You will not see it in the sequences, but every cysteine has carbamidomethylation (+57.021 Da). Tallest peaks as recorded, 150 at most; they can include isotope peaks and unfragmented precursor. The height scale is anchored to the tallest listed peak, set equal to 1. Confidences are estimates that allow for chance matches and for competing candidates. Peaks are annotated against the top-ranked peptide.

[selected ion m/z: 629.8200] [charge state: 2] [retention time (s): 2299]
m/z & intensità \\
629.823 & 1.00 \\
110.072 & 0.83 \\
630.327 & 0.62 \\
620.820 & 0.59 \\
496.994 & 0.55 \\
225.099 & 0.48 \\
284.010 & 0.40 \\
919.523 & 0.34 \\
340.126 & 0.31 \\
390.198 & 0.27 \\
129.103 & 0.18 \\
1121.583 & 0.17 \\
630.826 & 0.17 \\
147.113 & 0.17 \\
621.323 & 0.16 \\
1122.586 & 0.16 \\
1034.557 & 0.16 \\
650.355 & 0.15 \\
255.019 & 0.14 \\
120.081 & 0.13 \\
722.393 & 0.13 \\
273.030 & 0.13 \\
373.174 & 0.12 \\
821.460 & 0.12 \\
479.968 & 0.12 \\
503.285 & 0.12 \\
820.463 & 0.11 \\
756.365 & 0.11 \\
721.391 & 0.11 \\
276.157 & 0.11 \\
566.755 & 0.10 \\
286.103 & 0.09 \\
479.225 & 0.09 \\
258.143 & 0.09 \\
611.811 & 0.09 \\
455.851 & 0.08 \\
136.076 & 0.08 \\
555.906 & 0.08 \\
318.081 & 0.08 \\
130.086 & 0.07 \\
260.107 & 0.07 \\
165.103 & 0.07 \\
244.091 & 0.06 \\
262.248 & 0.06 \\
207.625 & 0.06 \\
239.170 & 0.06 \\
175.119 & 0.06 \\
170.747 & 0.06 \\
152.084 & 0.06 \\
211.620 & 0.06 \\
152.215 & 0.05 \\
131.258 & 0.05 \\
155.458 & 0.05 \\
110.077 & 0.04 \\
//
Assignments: 147.113 y1 | 276.157 y2 | 390.198 y3 | 503.285 y4 | 650.355 y5 | 721.391 y6 | 820.463 y7 | 919.523 y8 | 1034.557 y9 | 1121.583 y10 | 225.099 b2 | 340.126 b3 | 756.365 b7 | 129.103 y1-H2O | 130.086 y1-NH3 | 258.143 y2-H2O | 373.174 y3-NH3 | 620.820 precursor-H2O^2 | 629.823 precursor^2 | 110.072 H immonium | 120.081 F immonium | 621.323 precursor-H2O^2 iso1 | 630.327 precursor^2 iso1 | 630.826 precursor^2 iso2 | 821.460 y7 iso1 | 1122.586 y10 iso1
Putative peptide: HSN[+0.9840]VVAFINEK
Estimated confidence: highly likely
Modified residues: deamidation on N3
Precursor error: -7.9 ppm
Share of listed intensity explained: 70%
Bond coverage: 10 of 10
Protein: Testis-expressed protein 13A (TEX13A, Q9BXU3)
Position in protein: 14-24

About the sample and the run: Organism of origin: Homo sapiens. The digest was prepared with trypsin. Note that fragmentation was by HCD.